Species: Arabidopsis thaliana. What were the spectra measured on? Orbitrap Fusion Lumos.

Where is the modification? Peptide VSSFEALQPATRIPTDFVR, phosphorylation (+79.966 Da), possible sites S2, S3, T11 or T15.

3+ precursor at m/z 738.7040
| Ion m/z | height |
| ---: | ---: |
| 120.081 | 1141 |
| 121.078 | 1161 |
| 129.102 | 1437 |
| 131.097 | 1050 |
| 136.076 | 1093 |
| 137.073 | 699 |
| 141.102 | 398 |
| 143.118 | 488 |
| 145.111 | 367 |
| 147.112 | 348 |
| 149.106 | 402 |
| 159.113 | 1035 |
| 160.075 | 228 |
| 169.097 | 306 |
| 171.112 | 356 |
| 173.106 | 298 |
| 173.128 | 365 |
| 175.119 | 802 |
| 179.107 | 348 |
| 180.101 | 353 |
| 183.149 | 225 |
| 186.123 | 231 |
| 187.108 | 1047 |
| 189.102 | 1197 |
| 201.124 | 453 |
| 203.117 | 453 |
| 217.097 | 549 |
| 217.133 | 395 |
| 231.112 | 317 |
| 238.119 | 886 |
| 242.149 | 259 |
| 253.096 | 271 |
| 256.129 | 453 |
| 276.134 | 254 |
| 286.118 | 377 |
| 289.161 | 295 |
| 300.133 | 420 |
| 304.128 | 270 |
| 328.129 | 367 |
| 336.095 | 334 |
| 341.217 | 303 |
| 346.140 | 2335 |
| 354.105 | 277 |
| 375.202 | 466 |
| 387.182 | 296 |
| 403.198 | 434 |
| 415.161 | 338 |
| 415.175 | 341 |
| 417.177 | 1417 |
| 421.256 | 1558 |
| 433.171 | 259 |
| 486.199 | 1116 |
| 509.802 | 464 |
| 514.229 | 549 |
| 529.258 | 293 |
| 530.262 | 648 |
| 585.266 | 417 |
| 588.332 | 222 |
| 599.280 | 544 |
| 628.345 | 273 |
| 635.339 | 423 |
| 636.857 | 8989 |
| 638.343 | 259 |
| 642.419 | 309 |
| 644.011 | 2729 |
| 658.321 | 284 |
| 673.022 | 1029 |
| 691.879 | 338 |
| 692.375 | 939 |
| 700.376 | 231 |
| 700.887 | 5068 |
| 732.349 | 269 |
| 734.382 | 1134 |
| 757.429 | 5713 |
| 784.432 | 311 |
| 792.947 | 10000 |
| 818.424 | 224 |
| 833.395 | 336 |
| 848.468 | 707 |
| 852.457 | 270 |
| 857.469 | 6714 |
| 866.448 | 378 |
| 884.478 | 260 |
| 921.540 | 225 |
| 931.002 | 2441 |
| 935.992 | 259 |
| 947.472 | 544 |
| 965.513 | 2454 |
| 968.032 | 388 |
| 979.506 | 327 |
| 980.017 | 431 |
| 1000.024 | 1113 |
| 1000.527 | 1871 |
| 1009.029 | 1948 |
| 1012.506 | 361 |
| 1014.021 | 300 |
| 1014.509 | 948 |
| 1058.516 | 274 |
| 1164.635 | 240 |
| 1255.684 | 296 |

Ion evidence (b2 at 187.108 and y17^2 at 1014.509) fits S3, not S2. For y11^2 at 636.857, y14^2 at 792.947 and y15^2 at 857.469, S3 gives a match and placement on T11 gives none. y11^2 at 636.857, y14^2 at 792.947 and y15^2 at 857.469: consistent with S3, not with T15. VSS(ph)FEALQPATRIPTDFVR, modified at S3.

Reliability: very high
What each peak is: [(120.08, "imm. F"), (159.11, "a2"), (169.10, "b2-H2O"), (175.12, "y1"), (187.11, "b2"), (242.15, "int LQ"), (256.13, "b3-H3PO4"), (336.10, "b3-H2O"), (354.11, "b3"), (403.20, "b4-H3PO4"), (421.26, "y3"), (588.33, "y10^2"), (628.35, "y11-NH3^2"), (635.34, "b12-H3PO4^2"), (636.86, "y11^2"), (691.88, "b13-H3PO4^2"), (692.38, "y12-NH3^2"), (700.89, "y12^2"), (732.35, "b13-NH3^2"), (734.38, "y6"), (757.43, "y13^2"), (784.43, "y14-NH3^2"), (792.95, "y14^2"), (857.47, "y15^2"), (931.00, "y16^2"), (965.51, "y17-H3PO4^2"), (1009.03, "y18-H3PO4^2"), (1012.51, "b10-H3PO4"), (1014.51, "y17^2"), (1255.68, "y11-NH3")]